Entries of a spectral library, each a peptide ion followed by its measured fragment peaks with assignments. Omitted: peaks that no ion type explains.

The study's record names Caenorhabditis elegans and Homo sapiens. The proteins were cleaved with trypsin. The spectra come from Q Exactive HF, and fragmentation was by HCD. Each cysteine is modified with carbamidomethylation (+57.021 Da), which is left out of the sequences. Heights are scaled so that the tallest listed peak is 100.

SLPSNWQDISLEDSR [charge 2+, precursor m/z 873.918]
157.097 : 17 = int. PS-CO; 159.091 : 14 = imm. W; 167.080 : 11 = int. PS-H2O; 173.128 : 49 = a2;
175.119 : 39 = y1; 183.148 : 17 = int. LP-CO; 185.091 : 14 = int. PS; 201.123 : 26 = b2;
211.143 : 20 = int. LP; 262.150 : 100 = y2; 273.134 : 8 = int. NW-CO; 281.124 : 33 = int. PSN-H2O;
299.134 : 37 = int. PSN; 301.129 : 9 = int. NW; 377.176 : 16 = y3; 485.212 : 20 = int. PSNW;
506.219 : 18 = y4; 613.270 : 9 = int. PSNWQ; 619.303 : 8 = y5; 673.305 : 6 = y11-NH3^2+;
706.333 : 66 = y6; 765.348 : 14 = y13-NH3^2+; 773.855 : 24 = y13^2+; 819.418 : 39 = y7;
934.447 : 57 = y8; 1045.486 : 18 = y9-NH3; 1062.506 : 58 = y9; 1248.577 : 36 = y10;
1449.646 : 21 = y12; 1546.708 : 14 = y13
Est. probability: 0.99

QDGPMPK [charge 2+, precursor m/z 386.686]
70.065 : 100 = imm. P; 84.044 : 20 = imm. Q-NH3; 84.081 : 29 = imm. K-NH3; 88.039 : 2 = imm. D;
101.071 : 16 = a1; 101.107 : 6 = imm. K; 104.053 : 12 = imm. M; 127.086 : 5 = int. GP-CO;
129.102 : 24 = y1-H2O; 130.086 : 8 = y1-NH3; 147.112 : 26 = y1; 155.081 : 8 = int. GP;
216.096 : 2 = a2; 226.082 : 4 = b2-H2O; 226.154 : 20 = y2-H2O; 227.066 : 11 = b2-NH3;
227.136 : 2 = y2-NH3; 244.093 : 2 = b2; 244.165 : 83 = y2; 270.107 : 2 = int. DGP;
375.207 : 8 = y3; 377.681 : 2 = prec-H2O^2+; 380.156 : 5 = b4-H2O; 381.140 : 9 = b4-NH3;
472.257 : 3 = y4; 511.198 : 10 = b5-H2O; 529.280 : 7 = y5
Est. probability: 0.98